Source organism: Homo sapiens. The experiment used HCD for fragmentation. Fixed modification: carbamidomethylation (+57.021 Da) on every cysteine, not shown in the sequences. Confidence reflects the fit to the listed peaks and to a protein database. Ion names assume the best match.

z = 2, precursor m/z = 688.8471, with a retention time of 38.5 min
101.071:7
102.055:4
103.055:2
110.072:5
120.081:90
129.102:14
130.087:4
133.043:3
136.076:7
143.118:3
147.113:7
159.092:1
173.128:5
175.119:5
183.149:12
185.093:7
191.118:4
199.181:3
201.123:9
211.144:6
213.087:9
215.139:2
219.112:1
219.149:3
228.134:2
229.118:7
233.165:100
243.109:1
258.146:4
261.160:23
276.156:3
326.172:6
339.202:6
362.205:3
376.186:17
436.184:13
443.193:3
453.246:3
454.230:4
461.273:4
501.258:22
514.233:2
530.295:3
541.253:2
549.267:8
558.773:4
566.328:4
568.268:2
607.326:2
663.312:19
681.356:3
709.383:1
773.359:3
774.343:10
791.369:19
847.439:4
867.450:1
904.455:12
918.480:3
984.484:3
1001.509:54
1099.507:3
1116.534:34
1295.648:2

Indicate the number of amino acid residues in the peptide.
It contains 11 residues.

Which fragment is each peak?
101.071 (immonium Q), 102.055 (immonium E), 120.081 (immonium F), 129.102 (y1-H2O), 130.087 (y1-NH3), 133.043 (immonium C(cam)), 147.113 (y1), 183.149 (internal PL-CO), 185.093 (internal DP-CO), 201.123 (internal ID-CO), 211.144 (internal PL), 213.087 (internal DP), 228.134 (internal NL), 229.118 (internal ID), 233.165 (a2), 243.109 (internal QN), 258.146 (y2-H2O), 261.160 (b2), 276.156 (y2), 326.172 (internal IDP), 339.202 (internal PLQ), 376.186 (b3), 436.184 (y3), 453.246 (internal PLQN), 454.230 (internal DPLQ), 501.258 (y8²⁺), 549.267 (y4), 558.773 (y9²⁺), 566.328 (internal PLQNL), 663.312 (y5), 773.359 (y6-H2O), 774.343 (y6-NH3), 791.369 (y6), 904.455 (y7), 984.484 (y8-NH3), 1001.509 (y8), 1099.507 (y9-NH3), 1116.534 (y9)

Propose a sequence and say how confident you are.
FIDPLQNLCEK, probability 0.99

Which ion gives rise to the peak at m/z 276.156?
m/z 276.156 is assigned as y2, that is, the last 2 residues (EK), charge 1+.

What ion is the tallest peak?
Peak at m/z 233.165, assigned a2: the first 2 residues (FI), charge 1+, minus CO.

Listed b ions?
b2 and b3.